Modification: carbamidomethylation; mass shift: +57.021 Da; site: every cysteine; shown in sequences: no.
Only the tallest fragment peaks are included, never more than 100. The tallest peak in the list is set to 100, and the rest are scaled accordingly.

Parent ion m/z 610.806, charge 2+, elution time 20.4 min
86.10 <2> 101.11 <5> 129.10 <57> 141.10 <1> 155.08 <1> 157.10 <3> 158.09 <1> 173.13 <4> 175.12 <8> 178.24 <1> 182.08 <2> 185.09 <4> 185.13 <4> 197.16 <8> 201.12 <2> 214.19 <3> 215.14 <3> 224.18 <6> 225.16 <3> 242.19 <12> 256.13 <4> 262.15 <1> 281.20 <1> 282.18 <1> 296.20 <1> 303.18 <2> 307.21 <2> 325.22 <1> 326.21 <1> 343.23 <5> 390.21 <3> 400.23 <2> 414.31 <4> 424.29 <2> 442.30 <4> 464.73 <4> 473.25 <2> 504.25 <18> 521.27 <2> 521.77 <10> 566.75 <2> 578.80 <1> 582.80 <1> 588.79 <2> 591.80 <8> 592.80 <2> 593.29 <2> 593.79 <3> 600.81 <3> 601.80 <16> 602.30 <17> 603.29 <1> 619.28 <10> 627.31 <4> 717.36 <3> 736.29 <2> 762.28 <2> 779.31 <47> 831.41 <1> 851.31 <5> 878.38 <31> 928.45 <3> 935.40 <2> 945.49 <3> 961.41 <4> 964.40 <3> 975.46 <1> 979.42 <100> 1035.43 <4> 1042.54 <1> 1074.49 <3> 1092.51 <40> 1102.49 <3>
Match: KLTVCDNSGAR
Est. probability: 99%
Formula: C48H85N17O18S
Theoretical neutral mass: 1219.5979 Da
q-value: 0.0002
Protein match: Large ribosomal subunit protein uL14 (rplN, A0A0H5B628)
Taxon: Prevotella intermedia
Order taken from the database: none
Annotated peaks: {"y1": 175.12, "y3": 303.18, "y4": 390.21, "y5": 504.25, "y6": 619.28, "y7": 779.31, "y8": 878.38, "y9": 979.42, "y10": 1092.51, "b2": 242.19, "b3": 343.23, "b4": 442.30, "b6": 717.36, "b7": 831.41, "b9": 975.46, "y1-NH3": 158.09, "y7-NH3": 762.28, "y9-H2O": 961.41, "y10-H2O": 1074.49, "b2-H2O": 224.18, "b2-NH3": 225.16, "b3-H2O": 325.22, "b3-NH3": 326.21, "b4-H2O": 424.29, "a1": 101.11, "a2": 214.19, "a4": 414.31, "precursor-H2O++": 601.80, "precursor-NH3++": 602.30, "int. TV-CO": 173.13, "int. TV": 201.12, "int. LT": 215.14, "imm L/I": 86.10}

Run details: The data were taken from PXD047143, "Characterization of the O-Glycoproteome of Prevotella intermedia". The origin of the sample is Prevotella intermedia ATCC 25611 = DSM 20706. Experimental condition: strain: ATCC 25611. The digestion used trypsin. Measured on Orbitrap Fusion Lumos.